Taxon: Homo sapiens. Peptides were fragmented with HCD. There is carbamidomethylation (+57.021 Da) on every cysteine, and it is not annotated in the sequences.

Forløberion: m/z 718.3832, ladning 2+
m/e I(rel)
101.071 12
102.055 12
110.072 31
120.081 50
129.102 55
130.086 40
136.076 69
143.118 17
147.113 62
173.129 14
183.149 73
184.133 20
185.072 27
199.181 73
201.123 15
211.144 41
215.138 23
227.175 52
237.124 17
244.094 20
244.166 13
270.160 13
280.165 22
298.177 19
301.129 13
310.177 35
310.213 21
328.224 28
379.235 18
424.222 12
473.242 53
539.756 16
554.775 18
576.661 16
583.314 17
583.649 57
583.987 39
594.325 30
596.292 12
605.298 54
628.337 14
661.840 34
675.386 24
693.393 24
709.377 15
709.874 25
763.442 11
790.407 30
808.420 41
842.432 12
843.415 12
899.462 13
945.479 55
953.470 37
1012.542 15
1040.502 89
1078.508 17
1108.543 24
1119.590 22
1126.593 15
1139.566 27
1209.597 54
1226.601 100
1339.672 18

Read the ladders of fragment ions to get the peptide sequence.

Since the precursor at m/z 718.3832 has charge 2+, its neutral mass is 1434.752 Da.

y series read C-terminus first; origin at water plus a proton (19.018):
y1 147.113: +128.095 = K
y2 310.177: +163.064 = Y
y3 424.222: +114.045 = N
y5 594.325: +170.103 = perhaps A + V, or G + L/I (order unknown)
y6 693.393: +99.068 = V
y7 808.420: +115.027 = D
y8 945.479: +137.059 = H
y9 1108.543: +163.064 = Y
y10 1209.597: +101.054 = T
Delta (MH+ - last y): 226.16 = perhaps L/I + L/I

b series, read from the N-terminus, beginning at a proton (1.007):
b2 227.175: +226.168 = perhaps L/I + L/I
b3 328.224: +101.049 = T
b? 899.462: +571.238 = residues left unassigned
b? 1012.542: +113.080 = L/I
b? 1126.593: +114.051 = N
From the last b ion to the whole peptide (MH+, less water): 291.16 = perhaps K + Y (order unknown)

The complement of y 594.325 lies 57.02 from b 899.462: G

Combined: <226.168>TYHDVGLNYK. These steps give only the mass of each gap. Any L could be I.

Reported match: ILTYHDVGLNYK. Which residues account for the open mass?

226.168 = IL (calculated 226.168)
The whole peptide comes to 1434.751 Da, against 1434.752 measured.

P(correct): 99%
Labelled peaks:
199.181: a2
136.076: immonium Y
147.113: y1
945.479: y8
129.102: y1-18
605.298: y10(2+)
1209.597: y10
473.242: y8(2+)
227.175: b2
808.420: y7
130.086: y1-17
310.177: y2
661.840: y11(2+)
110.072: immonium H
790.407: y7-18
594.325: y5
328.224: b3
709.874: precursor-17(2+)
1108.543: y9
693.393: y6
215.138: internal-LT
310.213: b3-18
554.775: y9(2+)
1012.542: b9
1126.593: b10
709.377: precursor-18(2+)
899.462: b8
301.129: internal-YH
596.292: y10-18(2+)
424.222: y3